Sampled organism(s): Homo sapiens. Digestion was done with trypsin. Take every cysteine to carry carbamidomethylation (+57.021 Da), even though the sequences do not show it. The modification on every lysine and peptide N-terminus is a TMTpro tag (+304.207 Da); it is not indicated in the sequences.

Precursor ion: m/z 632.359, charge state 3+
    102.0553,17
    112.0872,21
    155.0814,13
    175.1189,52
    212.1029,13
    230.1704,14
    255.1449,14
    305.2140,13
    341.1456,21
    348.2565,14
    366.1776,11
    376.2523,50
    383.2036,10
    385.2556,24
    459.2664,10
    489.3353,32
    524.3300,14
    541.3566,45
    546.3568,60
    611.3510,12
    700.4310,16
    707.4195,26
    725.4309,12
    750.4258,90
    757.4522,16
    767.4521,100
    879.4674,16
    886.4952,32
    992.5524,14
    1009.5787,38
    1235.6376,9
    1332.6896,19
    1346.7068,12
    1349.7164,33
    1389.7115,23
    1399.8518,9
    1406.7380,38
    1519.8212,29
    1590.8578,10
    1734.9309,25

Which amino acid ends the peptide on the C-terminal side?
R = arginine.

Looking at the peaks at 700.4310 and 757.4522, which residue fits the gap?
The residue mass of glycine (G) is 57.0215, which matches the gap of 57.0212.

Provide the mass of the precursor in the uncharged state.
1894.055 Da, found by subtracting 1.00728 from the m/z and multiplying the difference by 3.

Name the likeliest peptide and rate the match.
ALGPGGELEPERLPR
How sure: 99%

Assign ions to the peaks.
767.4521 = y6, 750.4258 = y6-NH3, 546.3568 = b3, 175.1189 = y1, 376.2523 = b1, 541.3566 = y4, 1406.7380 = y13, 1009.5787 = y8, 1349.7164 = y12, 886.4952 = b7, 489.3353 = b2, 1519.8212 = y14, 385.2556 = y3, 1389.7115 = y13-NH3, 112.0872 = imm. R-NH3, 341.1456 = int PGGE, 1332.6896 = y12-NH3, 102.0553 = imm. E, 700.4310 = b5, 757.4522 = b6, 879.4674 = y7-NH3, 255.1449 = y2-NH3, 524.3300 = y4-NH3, 348.2565 = a1, 992.5524 = y8-NH3, 212.1029 = int GPG, 305.2140 = intact tag, 155.0814 = int GP, 383.2036 = int PER, 1235.6376 = y11-NH3

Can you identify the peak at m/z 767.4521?
The identity of the m/z 767.4521 peak is y6: the last 6 residues (PERLPR), charge 1+.

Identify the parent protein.
Vacuolar ATPase assembly protein VMA12 (VMA12, Q8N511), residues 14 to 28.

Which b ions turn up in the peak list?
b1, b2, b3, b5, b6 and b7.

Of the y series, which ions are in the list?
y1, y3, y4, y6, y8, y12, y13 and y14.